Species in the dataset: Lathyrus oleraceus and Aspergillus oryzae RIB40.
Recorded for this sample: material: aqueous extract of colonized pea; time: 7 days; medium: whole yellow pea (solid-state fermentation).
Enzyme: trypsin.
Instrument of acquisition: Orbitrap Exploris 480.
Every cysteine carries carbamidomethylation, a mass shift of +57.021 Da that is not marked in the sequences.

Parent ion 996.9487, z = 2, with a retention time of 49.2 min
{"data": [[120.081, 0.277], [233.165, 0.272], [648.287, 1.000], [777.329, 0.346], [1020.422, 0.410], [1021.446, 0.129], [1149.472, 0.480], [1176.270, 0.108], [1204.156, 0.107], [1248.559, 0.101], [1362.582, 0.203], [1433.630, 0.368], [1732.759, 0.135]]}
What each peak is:
- y6+, 648.287
- y7+ +E, 777.329
- y9+ +GW, 1020.422
- y10+ +E, 1149.472
- y11+ +V, 1248.559
- y12+ +N, 1362.582
- y13+ +A, 1433.630
- y16+ +NGQ, 1732.759
- a2+, 233.165
- immonium F, 120.081
Best candidate: FINGQANVEGWEPSDSDK
Confidence in the match: 90%
Molecular formula: C86H125N23O32
Theoretical neutral mass: 1991.8861 Da
Intensity explained: 91%
Taxon: Aspergillus oryzae
Neutral mass: 1991.883 Da
Residues whose order the peaks leave open: F1-I2, N3-Q5, G10-W11, P13-K18